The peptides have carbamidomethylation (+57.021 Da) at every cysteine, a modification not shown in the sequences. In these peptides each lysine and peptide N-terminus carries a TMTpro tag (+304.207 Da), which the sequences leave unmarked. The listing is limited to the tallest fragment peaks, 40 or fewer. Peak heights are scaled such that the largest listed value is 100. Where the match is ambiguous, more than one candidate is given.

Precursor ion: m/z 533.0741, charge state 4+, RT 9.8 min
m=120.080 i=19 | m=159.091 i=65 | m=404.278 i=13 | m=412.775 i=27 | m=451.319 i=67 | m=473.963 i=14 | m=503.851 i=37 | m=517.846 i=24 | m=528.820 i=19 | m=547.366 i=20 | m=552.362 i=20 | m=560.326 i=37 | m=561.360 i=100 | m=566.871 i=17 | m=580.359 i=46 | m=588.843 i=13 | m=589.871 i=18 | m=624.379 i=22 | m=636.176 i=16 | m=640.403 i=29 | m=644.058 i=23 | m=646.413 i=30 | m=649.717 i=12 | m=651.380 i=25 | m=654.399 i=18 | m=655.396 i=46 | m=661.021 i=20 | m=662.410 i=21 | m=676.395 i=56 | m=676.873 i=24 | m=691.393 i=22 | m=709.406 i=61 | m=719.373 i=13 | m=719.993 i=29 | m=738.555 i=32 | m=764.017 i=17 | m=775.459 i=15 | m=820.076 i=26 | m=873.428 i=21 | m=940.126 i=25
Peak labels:
mz,ion
451.319,y1
580.359,y2
709.406,y3
412.775,b2²⁺
517.846,b4²⁺
561.360,b5²⁺
654.399,b6²⁺
775.459,b8²⁺
691.393,y3-H2O
552.362,b5-H2O²⁺
528.820,precursor-NH3⁴⁺
159.091,imm(W)
Interpretation: KSPLSWIEEK
Match confidence: secure
Modifications: only the fixed ones; Molecular formula: C80[13C]21H164N16[15N]6O26; Monoisotopic mass: 2128.2714 Da; Precursor error: -1.9 ppm; Bond coverage: 7 of 9; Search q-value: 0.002; Protein: Biliverdin reductase A (BLVRA, P53004); Neutral mass: 2128.267 Da; Residues whose order the peaks leave open: K1-S2, P3-L4

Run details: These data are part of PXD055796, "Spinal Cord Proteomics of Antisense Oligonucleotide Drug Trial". The biological source of the sample is Homo sapiens. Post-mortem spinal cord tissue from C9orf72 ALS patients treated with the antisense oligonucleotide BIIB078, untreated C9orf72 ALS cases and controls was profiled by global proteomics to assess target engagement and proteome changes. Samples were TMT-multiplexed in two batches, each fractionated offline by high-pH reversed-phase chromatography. The sample: run type: fraction series; material: spinal cord tissue; extract: high-pH reversed-phase peptide fraction; fraction: 23. The proteins had been digested by trypsin. The spectra come from Orbitrap Astral, and fragmentation was by HCD.